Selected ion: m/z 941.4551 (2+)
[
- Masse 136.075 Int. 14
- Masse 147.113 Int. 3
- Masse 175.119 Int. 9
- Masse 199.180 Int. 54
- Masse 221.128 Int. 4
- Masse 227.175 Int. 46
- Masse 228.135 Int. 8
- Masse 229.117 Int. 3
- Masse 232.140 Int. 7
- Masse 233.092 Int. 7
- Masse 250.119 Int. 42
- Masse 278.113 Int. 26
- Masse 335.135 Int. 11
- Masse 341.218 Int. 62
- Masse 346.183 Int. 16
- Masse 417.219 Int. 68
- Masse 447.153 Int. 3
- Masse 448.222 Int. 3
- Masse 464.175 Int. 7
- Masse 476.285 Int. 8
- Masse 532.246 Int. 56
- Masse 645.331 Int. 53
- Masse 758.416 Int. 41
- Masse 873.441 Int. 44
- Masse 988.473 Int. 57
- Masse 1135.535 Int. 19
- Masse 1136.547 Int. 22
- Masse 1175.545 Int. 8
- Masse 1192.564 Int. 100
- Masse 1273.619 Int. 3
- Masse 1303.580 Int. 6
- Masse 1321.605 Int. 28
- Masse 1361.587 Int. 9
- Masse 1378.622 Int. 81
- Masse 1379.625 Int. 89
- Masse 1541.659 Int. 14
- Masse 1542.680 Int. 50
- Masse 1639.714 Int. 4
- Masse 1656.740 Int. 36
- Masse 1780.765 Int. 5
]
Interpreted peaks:
- y1 +R, 175.12
- y2 +G, 232.14
- y3 +N, 346.18
- y4 +A, 417.22
- y5 +D, 532.25
- y6 +I, 645.33
- y7 +I, 758.42
- y8 +D, 873.44
- y9 +D, 988.47
- y10 +F, 1135.54
- y11 +G, 1192.56
- y12 +E, 1321.61
- y13 +G, 1378.62
- b2 +LI, 227.18
- b3 +N, 341.22
- y12-H2O, 1303.58
- y13-NH3, 1361.59
- a2, 199.18
- IN internal, 228.14
- DI internal, 229.12
- NY-CO internal, 250.12
- NY internal, 278.11
- NYG internal, 335.14
- INYG internal, 448.22
- NYGE internal, 464.18
- Imm-Y, 136.08
- y10 M+1, 1136.55
- y13 M+1, 1379.63
Candidate: LINYGEGFDDIIDANGR (99%)
Chemical formula: C82H124N22O29 | Calculated monoisotopic mass: 1880.8905 Da | Precursor error: +2.8 ppm | Backbone bonds with an ion: 15 of 16 | From protein: General negative regulator of transcription subunit 1 (SMACR_03402, A0A8S8ZQ14) | Order not fixed by the main ion series: none

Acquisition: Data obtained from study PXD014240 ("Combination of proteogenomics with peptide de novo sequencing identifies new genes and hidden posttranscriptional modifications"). Organism of origin: Sordaria macrospora. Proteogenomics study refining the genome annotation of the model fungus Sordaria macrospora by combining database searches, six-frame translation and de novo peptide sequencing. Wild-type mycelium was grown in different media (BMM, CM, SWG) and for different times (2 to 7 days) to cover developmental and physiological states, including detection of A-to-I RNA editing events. Recorded for this sample: strain: R19027 (wild type); genotype: wild type; genome: PRJNA391581; material: mycelium; time: 7 days; medium: BMM liquid medium; method: trypsin digestion, pH 8. For digestion, trypsin was used.